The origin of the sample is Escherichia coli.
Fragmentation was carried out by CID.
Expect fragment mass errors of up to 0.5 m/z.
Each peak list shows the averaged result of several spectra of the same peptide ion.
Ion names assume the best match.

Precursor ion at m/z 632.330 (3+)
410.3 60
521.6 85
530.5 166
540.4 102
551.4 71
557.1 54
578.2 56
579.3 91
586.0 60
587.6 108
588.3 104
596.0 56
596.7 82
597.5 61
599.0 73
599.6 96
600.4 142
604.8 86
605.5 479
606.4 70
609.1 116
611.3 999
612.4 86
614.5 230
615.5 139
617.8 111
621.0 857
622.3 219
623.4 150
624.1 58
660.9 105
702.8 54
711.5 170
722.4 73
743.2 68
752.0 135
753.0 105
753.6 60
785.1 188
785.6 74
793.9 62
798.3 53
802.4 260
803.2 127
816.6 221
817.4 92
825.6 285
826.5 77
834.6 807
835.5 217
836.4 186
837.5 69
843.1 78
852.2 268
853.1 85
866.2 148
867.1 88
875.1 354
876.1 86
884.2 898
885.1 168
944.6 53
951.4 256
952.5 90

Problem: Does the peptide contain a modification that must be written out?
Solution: Yep: oxidation on M4.

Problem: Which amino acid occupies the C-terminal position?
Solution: That is lysine (K).

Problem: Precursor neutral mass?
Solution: 1893.968 Da, from (m/z − 1.00728) × 3.

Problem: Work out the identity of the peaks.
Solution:
621.0 y5+
722.4 y6+
951.4 y8+
540.4 y9++
660.9 y12++
711.5 y13++
785.1 y14++
834.6 y15++
884.2 y16++
944.6 b9+
530.5 b10++
587.6 b11++
752.0 b14++
875.1 b16++
825.6 b15++ or y15-H2O++
952.5 y8+ M+1

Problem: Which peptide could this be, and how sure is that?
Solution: KVVM[Oxidation]TGPSKDNTPMFVK - 99%

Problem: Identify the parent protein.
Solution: Glyceraldehyde-3-phosphate dehydrogenase A (gapA, P0A9B2), residues 116 to 132.